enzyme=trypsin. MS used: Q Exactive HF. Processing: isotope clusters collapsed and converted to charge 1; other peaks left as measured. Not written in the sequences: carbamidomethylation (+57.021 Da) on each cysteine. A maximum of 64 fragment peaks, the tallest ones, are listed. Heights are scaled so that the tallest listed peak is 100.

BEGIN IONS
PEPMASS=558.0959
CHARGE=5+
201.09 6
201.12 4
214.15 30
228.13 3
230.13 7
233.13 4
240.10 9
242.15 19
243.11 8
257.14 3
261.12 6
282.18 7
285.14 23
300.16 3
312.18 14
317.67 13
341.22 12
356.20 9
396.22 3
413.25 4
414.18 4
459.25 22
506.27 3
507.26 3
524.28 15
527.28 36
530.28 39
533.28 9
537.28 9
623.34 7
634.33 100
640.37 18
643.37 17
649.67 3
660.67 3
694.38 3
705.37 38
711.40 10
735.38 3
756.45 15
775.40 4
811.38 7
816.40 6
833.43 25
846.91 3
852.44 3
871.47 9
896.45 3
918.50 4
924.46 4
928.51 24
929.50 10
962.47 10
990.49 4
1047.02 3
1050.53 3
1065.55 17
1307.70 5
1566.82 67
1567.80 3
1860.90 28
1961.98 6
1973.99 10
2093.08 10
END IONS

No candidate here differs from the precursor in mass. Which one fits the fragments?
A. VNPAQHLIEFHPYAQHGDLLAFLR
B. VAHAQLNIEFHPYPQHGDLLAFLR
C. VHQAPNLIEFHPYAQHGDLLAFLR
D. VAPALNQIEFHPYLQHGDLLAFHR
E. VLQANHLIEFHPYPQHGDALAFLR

VAPALNQIEFHPYLQHGDLLAFHR, option D. Compare the matched b and y ions: 0 for A, 0 for B, 1 for C, 18 for D and 1 for E.

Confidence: 0.98
Assignments: y(13) = 1566.82; y(4) = 530.28; y(8) = 928.51; y(3) = 459.25; y(5) = 643.37; y(9) = 1065.55; y(9)-H2O^2+ = 524.28; y(6) = 756.45; y(2) = 312.18; y(17) = 2093.08; y(9)^2+ = 533.28; y(7) = 871.47; PAL internal = 282.18; y(3)^2+ = 230.13; y(16)-H2O = 1961.98; y(13)-NH3^2+ = 775.40; y(16)^2+ = 990.49; b(9)-H2O = 918.50; EFH internal = 414.18; y(12)^2+ = 735.38; y(16)^3+ = 660.67; y(14)^2+ = 852.44; b(7) = 694.38; y(17)^2+ = 1047.02; PALN internal = 396.22